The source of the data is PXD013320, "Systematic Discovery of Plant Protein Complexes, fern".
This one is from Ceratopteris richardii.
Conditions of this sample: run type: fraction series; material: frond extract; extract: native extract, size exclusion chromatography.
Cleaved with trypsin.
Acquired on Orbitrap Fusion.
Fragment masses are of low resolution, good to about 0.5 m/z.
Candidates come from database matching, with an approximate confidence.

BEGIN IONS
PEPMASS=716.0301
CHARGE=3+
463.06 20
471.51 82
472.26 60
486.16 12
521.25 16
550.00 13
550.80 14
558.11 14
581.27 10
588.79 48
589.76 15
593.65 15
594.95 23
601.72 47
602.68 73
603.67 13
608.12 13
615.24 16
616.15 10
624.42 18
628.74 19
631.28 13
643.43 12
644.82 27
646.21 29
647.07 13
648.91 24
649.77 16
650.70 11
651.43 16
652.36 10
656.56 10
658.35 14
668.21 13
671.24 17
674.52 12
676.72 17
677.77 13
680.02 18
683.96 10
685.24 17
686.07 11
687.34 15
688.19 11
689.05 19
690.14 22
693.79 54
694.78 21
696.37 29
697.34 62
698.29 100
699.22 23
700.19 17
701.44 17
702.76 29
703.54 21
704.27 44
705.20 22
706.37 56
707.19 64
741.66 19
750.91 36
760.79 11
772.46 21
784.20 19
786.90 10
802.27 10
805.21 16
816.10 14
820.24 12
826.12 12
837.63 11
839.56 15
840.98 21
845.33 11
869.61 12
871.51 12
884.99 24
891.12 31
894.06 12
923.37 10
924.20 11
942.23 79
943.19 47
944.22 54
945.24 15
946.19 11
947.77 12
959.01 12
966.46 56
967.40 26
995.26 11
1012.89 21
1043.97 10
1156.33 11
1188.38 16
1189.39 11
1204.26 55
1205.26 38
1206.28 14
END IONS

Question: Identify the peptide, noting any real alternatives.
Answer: TLYMGHIQPYPQASSPSLR
Est. probability: 0.99

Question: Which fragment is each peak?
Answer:
646.21 y_6
845.33 y_8
942.23 y_9
471.51 y_9^2
601.72 y_11^2
884.99 y_16^2
966.46 y_17^2
816.10 b_7
944.22 b_8
521.25 b_9^2
1204.26 b_10
602.68 b_10^2
750.91 b_13^2
647.07 y_6 M+1
943.19 y_9 M+1
945.24 b_8 M+1
1205.26 b_10 M+1

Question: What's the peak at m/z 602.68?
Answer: The signal at m/z 602.68 corresponds to b_10^2, namely the first 10 residues (TLYMGHIQPY), charge 2+.

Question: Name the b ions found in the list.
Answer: b7, b8, b9, b10 and b13.

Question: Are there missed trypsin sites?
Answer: No, none.